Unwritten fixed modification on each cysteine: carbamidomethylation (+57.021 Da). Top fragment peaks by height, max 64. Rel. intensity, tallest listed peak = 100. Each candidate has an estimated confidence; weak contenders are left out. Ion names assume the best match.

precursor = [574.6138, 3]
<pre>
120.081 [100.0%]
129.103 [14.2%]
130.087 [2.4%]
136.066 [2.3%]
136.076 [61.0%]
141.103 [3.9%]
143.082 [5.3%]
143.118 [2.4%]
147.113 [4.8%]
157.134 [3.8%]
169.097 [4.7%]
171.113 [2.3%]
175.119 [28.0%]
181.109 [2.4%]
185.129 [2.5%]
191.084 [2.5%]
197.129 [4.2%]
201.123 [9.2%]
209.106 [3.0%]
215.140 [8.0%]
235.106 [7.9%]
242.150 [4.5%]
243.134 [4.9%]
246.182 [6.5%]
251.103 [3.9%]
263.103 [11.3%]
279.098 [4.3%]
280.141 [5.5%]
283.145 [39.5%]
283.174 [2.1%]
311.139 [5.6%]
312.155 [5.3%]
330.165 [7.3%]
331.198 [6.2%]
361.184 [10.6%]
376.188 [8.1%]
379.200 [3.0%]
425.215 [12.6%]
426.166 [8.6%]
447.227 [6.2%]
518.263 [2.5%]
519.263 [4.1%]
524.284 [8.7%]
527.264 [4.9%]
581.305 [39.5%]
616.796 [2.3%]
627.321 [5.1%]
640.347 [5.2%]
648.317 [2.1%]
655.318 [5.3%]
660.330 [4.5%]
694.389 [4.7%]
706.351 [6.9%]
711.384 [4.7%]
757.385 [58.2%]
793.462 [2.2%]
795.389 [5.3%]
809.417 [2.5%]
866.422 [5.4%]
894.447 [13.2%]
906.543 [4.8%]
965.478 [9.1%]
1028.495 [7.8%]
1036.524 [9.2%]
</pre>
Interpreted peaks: immonium F at 120.08 | immonium Y at 136.08 | internal PA-CO at 141.10 | internal AA at 143.08 | internal LA-CO at 157.13 | internal PA at 169.10 | y_1 at 175.12 | internal LA at 185.13 | internal DF-CO at 235.11 | internal YD-CO at 251.10 | internal DF at 263.10 | internal YD at 279.10 | internal AAH at 280.14 | a_2 at 283.15 | b_2 at 311.14 | y_3 at 361.18 | internal DFL at 376.19 | y_7^2 at 379.20 | b_3 at 426.17 | internal DFLA at 447.23 | y_6 at 660.33 | y_13^2 at 706.35 | y_7 at 757.39 | y_8 at 894.45 | y_9 at 965.48 | y_10 at 1036.52
Match: FYDFLAAHPAIDADR
Assignment confidence: very strong
Competing matches: none in contention
Modifications: none | Elemental formula: C80H112N20O23 | Calculated monoisotopic mass: 1720.8209 Da | Error: -0.8 ppm | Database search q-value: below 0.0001 | Protein: Alpha/beta hydrolase (Pden_0478, A1AZ96) | Position in protein: 211-225 | Taxon: Paracoccus denitrificans | Measured neutral mass: 1720.820 Da | Stretches of unproven order: F1-Y2, F4-L5, A10-D12, A13-D14
Probable second peptide in the scan: IEFHLATTDLGVSYR (3+, m/z 574.64): b_2 at 243.13 | y_3 at 425.22 | y_4 at 524.28 | b_4 at 527.26 | y_5 at 581.31 | b_5 at 640.35 | y_6 at 694.39 | b_6 at 711.38 | y_7 at 809.42

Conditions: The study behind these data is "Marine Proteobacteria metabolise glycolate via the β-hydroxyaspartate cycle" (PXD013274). The sample is from Paracoccus denitrificans PD1222. Conditions of this sample: strain: PD1222; material: cells; time: mid-exponential phase; extract: SDS lysate, tryptic peptides (SP3). The proteins had been digested by trypsin. Instrument for these spectra: Q Exactive.